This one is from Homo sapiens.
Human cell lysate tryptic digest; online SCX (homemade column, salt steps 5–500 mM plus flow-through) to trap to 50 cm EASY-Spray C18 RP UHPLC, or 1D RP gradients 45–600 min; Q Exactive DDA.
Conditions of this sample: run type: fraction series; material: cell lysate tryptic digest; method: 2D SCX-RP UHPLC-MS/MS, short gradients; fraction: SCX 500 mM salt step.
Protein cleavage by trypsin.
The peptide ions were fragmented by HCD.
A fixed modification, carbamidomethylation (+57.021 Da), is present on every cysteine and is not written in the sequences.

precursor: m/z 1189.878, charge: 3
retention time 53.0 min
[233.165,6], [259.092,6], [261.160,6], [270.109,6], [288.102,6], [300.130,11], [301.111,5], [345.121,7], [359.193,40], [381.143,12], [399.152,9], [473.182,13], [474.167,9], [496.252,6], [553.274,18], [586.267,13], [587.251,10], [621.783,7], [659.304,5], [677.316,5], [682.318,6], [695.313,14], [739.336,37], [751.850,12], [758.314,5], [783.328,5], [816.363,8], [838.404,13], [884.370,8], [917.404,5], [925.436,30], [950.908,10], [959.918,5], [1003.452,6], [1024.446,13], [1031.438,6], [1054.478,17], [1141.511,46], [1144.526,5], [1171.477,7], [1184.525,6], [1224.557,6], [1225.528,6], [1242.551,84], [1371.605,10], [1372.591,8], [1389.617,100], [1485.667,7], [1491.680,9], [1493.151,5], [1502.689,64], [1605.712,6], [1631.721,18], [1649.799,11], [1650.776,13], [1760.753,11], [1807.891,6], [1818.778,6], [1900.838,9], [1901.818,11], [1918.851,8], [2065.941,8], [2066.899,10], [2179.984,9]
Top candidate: (carb)-MNGQLNGFHEAFIEEGTFLFTSESVGEGHPDK
Assignment confidence: high, 99%
Molecular formula: C157H227N41O53S; Monoisotopic mass: 3566.6049 Da; Protein: S-adenosylmethionine synthase isoform type-2 (MAT2A, P31153); Position in protein: 1-32; Order not fixed by the main ion series: M1-Q4, N6-G7, F8-E10, G16-T17, L19-F20, P30-K32
Fragment matches:
[233.165,6] internal-FI-28, [259.092,6] internal-EE, [261.160,6] internal-FI, [270.109,6] ?, [288.102,6] ?, [300.130,11] internal-NGQ, [301.111,5] ?, [345.121,7] ?, [359.193,40] y3, [381.143,12] ?, [399.152,9] ?, [473.182,13] ?, [474.167,9] b4, [496.252,6] y4, [553.274,18] y5, [586.267,13] ?, [587.251,10] b5, [621.783,7] y12^2, [659.304,5] ?, [677.316,5] ?, [682.318,6] y6, [695.313,14] b12^2, [739.336,37] y7, [751.850,12] b13^2, [758.314,5] b7, [783.328,5] ?, [816.363,8] b14^2, [838.404,13] y8, [884.370,8] ?, [917.404,5] ?, [925.436,30] y9, [950.908,10] b17-18^2, [959.918,5] b17^2, [1003.452,6] ?, [1024.446,13] b9-18, [1031.438,6] ?, [1054.478,17] y10, [1141.511,46] y11, [1144.526,5] ?, [1171.477,7] b10, [1184.525,6] ?, [1224.557,6] y12-18, [1225.528,6] b11-17, [1242.551,84] b11, [1371.605,10] b12-18, [1372.591,8] b12-17, [1389.617,100] b12, [1485.667,7] b13-17, [1491.680,9] ?, [1493.151,5] ?, [1502.689,64] b13, [1605.712,6] ?, [1631.721,18] b14, [1649.799,11] y15, [1650.776,13] ?, [1760.753,11] b15, [1807.891,6] ?, [1818.778,6] ?, [1900.838,9] b17-18, [1901.818,11] b17-17, [1918.851,8] b17, [2065.941,8] b18, [2066.899,10] ?, [2179.984,9] ?